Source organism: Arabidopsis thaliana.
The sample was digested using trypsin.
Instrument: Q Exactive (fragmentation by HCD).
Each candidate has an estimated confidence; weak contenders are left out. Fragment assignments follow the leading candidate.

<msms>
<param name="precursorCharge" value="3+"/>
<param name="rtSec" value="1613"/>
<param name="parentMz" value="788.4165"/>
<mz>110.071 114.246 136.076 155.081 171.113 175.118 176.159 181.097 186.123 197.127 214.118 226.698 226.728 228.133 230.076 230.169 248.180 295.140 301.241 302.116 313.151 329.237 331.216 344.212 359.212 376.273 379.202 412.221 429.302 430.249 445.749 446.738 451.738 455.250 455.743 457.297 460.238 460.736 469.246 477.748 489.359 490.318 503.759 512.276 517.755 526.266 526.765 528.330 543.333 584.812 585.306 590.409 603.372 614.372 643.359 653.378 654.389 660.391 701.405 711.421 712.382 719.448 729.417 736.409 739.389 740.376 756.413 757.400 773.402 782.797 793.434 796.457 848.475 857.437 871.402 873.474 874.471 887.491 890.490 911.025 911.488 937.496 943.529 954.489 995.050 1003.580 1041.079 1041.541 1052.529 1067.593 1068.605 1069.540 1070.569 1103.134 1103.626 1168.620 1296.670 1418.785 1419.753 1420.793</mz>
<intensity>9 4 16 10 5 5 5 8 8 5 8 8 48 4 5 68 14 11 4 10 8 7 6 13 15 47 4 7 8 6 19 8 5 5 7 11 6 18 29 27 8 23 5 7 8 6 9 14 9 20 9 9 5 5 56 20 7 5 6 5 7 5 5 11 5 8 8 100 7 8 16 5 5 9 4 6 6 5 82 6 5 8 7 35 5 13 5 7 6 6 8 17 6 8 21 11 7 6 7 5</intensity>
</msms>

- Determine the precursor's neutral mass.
  That works out to 2362.228 Da: (m/z − 1.00728) × 3.

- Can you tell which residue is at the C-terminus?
  K (lysine).

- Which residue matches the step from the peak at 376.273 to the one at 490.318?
  The distance between the peaks is 114.045, which fits the residue mass of asparagine (N), 114.043.

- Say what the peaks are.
  376.273 → y1 +K[+229.1629]
490.318 → y2 +N
653.378 → y3 +Y
857.437 → y5 +GM[+15.9949]
954.489 → y6 +P
477.748 → y6++
344.212 → b1 +[+229.1629]-N
457.297 → b2 +I
528.330 → b3 +A
643.359 → b4 +D
757.400 → b5 +N
1069.540 → b8 +PTN
1168.620 → b9 +V
1296.670 → b10 +Q
736.409 → y4-CH4SO
793.434 → y5-CH4SO
890.490 → y6-CH4SO
445.749 → y6-CH4SO++
1003.580 → y7-CH4SO
739.389 → b5-H2O
740.376 → b5-NH3
937.496 → b7-H2O
1052.529 → b8-NH3
429.302 → a2
729.417 → a5
1041.541 → a8
295.140 → NPT-H2O internal
302.116 → PGM[+15.9949] internal
313.151 → NPT internal
412.221 → PTNV internal
136.076 → imm Y
230.169 → whole tag
654.389 → y3 M+1

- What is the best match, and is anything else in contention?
  [+229.1629]-NIADNPTNVQLPGM[+15.9949]YNK[+229.1629]
Estimated confidence: 99%
Runners-up: nothing close

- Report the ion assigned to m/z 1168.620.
  m/z 1168.620: b9, the first 9 residues (NIADNPTNV), charge 1+.

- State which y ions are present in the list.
  y1, y2, y3, y5 and y6.

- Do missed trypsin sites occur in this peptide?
  There are none.